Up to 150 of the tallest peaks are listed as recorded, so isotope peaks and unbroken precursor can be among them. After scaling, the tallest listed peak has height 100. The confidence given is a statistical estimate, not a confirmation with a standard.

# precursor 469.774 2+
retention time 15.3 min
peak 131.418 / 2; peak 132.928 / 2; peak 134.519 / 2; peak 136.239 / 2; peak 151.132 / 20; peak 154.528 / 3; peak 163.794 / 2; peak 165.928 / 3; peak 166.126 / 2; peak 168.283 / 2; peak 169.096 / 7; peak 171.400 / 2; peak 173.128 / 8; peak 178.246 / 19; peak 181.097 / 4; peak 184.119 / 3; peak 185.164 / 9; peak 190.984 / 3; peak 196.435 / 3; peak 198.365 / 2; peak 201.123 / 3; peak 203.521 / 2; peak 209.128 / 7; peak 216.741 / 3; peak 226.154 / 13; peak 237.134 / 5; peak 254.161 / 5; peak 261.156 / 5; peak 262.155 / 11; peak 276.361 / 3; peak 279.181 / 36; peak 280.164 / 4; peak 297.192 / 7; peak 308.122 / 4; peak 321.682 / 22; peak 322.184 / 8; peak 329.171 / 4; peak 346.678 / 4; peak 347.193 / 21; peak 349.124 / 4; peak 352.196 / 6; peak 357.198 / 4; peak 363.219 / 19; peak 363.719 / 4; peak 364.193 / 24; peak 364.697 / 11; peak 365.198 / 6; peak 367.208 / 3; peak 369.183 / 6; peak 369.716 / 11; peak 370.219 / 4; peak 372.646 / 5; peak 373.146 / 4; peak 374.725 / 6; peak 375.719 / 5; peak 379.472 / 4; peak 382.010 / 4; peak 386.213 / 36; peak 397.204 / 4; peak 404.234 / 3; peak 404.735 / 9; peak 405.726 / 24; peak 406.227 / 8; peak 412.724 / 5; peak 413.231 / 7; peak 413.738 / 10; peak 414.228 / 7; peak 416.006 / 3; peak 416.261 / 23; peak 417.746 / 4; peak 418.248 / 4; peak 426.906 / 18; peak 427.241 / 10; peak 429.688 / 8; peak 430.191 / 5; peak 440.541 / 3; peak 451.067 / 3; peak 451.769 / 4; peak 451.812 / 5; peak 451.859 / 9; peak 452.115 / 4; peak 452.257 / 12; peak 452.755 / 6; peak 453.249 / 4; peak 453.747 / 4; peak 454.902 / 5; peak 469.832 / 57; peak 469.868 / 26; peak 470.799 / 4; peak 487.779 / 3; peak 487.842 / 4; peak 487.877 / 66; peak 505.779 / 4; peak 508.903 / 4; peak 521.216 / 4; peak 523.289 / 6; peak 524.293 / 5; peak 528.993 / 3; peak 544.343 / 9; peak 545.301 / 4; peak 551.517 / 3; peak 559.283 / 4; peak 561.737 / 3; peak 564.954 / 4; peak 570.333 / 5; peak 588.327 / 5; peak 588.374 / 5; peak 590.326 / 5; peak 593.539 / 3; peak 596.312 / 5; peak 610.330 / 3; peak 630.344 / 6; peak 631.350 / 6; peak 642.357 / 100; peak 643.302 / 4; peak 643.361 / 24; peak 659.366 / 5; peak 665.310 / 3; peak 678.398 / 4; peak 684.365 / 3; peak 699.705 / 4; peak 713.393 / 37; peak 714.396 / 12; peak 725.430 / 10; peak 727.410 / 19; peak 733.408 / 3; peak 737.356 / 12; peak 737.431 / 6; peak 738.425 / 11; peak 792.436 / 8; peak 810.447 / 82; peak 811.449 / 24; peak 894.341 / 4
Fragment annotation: [(416.261, "y4"), (545.301, "y5"), (642.357, "y6"), (321.682, "y6^2"), (713.393, "y7"), (357.198, "y7^2"), (810.447, "y8"), (405.726, "y8^2"), (226.154, "b2"), (297.192, "b3"), (523.289, "b5"), (375.719, "b7^2"), (792.436, "y8-H2O"), (209.128, "b2-NH3"), (279.181, "b3-H2O"), (280.164, "b3-NH3"), (322.184, "y6^2 iso1"), (406.227, "y8^2 iso1"), (643.361, "y6 iso1"), (714.396, "y7 iso1"), (811.449, "y8 iso1")]
Peptide call: KPAPEARGL, probability 0.99
Chemical formula: C41H71N13O12
Calculated monoisotopic mass: 937.5345 Da
Intensity explained: 36%
Bond coverage: 6 of 8
Source protein: CCAAT/enhancer-binding protein epsilon (CEBPE, Q15744)
Position in protein: 61-69
Organism: Homo sapiens
Observed mass: 937.533 Da

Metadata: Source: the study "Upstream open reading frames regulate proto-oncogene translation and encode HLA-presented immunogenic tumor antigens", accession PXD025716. Species sampled: Homo sapiens. Recorded for this sample: material: CD34-enriched hematopoietic progenitor cells from mobilized blood; clinical group: benign (no hematological malignancy); extract: HLA class I peptides (W6/32 immunoaffinity); method: nano-LC-MS/MS, Orbitrap Fusion Lumos, CID, positive. These peptides were analyzed without prior protease digestion. Precursor fragmentation: CID.